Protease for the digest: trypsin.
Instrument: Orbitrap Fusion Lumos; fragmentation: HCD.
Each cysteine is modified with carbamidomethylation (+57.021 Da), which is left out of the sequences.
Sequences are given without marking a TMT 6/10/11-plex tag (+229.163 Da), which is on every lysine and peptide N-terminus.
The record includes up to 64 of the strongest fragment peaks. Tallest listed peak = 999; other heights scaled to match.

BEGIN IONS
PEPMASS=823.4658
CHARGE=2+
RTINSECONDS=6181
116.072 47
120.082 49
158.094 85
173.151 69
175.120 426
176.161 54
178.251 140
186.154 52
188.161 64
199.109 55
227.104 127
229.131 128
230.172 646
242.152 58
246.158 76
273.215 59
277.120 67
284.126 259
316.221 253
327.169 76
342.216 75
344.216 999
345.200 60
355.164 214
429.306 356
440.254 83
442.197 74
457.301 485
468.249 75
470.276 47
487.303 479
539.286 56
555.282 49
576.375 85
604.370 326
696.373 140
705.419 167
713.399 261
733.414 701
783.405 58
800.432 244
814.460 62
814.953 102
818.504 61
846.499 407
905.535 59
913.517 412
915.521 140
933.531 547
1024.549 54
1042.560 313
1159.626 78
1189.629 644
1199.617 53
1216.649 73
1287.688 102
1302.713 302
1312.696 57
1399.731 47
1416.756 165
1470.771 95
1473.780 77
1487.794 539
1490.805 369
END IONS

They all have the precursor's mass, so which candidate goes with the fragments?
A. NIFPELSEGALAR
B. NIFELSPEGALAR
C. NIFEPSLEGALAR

B.

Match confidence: 0.99
Interpreted peaks: 344.216: b1 | 733.414: b4 | 230.172: tag ion | 1189.629: y11 | 933.531: b6 | 457.301: b2 | 487.303: y5 | 175.120: y1 | 913.517: y9 | 846.499: b5 | 429.306: a2 | 604.370: b3 | 1042.560: y10 | 1302.713: y12 | 713.399: y7 | 284.126: PEG internal | 316.221: a1 | 800.432: y8 | 355.164: PEGA internal | 705.419: a4 | 696.373: y7-NH3 | 915.521: b6-H2O | 229.131: y2-NH3 | 227.104: PE internal | 1287.688: b10 | 814.953: precursor-NH3²⁺ | 576.375: a3 | 158.094: y1-NH3 | 1159.626: b8 | 246.158: y2 | 468.249: PEGAL internal | 342.216: y3-NH3 | 1216.649: b9 | 277.120: FE internal | 814.460: precursor-H2O²⁺ | 818.504: a5 | 905.535: a6 | 242.152: GAL internal | 783.405: y8-NH3 | 539.286: PEGALA internal | 199.109: PE-CO internal | 1024.549: y10-H2O | 1199.617: b9-NH3 | 120.082: F immonium | 470.276: y5-NH3